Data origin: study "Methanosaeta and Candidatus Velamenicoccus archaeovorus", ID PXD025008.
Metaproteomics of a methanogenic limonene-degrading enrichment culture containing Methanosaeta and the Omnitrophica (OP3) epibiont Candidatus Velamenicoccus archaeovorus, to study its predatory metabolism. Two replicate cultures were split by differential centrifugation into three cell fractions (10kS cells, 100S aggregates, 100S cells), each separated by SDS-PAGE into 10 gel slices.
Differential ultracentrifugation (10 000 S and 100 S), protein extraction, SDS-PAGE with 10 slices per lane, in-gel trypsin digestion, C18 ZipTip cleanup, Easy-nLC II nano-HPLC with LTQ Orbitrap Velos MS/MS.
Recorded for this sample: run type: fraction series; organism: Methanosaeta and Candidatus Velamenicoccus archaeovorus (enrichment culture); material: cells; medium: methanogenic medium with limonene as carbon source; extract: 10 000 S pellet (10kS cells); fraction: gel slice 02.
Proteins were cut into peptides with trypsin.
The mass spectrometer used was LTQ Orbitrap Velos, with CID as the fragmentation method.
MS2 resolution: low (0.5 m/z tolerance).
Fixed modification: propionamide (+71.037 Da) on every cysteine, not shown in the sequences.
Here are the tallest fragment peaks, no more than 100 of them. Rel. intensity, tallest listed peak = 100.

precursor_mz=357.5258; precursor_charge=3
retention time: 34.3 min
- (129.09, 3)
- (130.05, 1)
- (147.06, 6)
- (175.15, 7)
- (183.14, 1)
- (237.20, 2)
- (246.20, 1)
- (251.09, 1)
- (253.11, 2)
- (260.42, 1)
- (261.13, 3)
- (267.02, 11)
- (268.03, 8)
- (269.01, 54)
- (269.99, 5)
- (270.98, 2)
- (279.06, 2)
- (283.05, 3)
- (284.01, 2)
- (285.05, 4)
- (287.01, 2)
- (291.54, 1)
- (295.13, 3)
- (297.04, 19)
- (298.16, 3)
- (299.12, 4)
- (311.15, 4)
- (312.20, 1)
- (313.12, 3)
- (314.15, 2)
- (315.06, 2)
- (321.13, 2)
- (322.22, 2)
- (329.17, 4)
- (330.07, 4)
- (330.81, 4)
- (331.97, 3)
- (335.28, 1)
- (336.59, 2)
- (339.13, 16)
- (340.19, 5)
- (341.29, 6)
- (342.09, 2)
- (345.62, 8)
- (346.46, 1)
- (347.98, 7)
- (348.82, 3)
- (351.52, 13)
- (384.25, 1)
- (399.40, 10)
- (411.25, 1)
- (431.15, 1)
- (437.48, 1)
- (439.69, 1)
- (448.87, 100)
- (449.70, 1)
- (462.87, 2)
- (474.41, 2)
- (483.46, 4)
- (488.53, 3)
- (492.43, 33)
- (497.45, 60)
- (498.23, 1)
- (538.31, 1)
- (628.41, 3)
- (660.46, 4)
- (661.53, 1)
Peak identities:
y5 660.46
y5++ 330.81
y6++ 399.40
y7++ 448.87
y8++ 492.43
b2 175.15
y3-H2O 341.29
precursor-H2O+++ 351.52
y5 M+1 661.53
Rank 1: SSVHWDLVK
Estimated probability: 99%
Formula: C49H75N13O14
Calculated mass: 1069.5556 Da
Intensity explained: 38%
Bond coverage: 4 of 8
Precursor neutral mass: 1069.556 Da
Stretches of unproven order: W5-K9